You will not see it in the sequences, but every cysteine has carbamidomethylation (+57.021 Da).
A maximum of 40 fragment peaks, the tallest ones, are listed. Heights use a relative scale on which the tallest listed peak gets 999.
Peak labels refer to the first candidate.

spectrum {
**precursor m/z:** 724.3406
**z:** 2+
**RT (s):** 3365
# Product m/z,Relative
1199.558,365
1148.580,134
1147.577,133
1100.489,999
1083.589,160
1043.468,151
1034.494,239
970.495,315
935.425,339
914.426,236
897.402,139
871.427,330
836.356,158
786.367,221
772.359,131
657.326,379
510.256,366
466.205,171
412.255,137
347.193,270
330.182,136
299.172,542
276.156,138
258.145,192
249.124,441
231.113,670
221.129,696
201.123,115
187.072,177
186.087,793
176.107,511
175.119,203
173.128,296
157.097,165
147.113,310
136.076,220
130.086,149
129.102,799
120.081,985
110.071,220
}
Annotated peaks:
120.081 → imm F
129.102 → y1-H2O
130.086 → y1-NH3
136.076 → imm Y
147.113 → y1
157.097 → int VG
173.128 → int TV-CO
187.072 → int GE
201.123 → int TV
221.129 → a2
231.113 → b2-H2O
249.124 → b2
258.145 → y2-H2O
276.156 → y2
330.182 → b3-H2O
347.193 → y3
510.256 → y4
657.326 → y5
786.367 → y6
897.402 → y7-NH3
914.426 → y7
1043.468 → y8
1100.489 → y9
1199.558 → y10
Peptide matches:
* FTVGEQEFYAEK [near certain]
Modified residues: none | Molecular formula: C67H94N14O22 | Calculated monoisotopic mass: 1446.6667 Da | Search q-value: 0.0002

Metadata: The peptides come from proteins digested with trypsin. Instrument used: Orbitrap Exploris 480. Fragmentation used: HCD.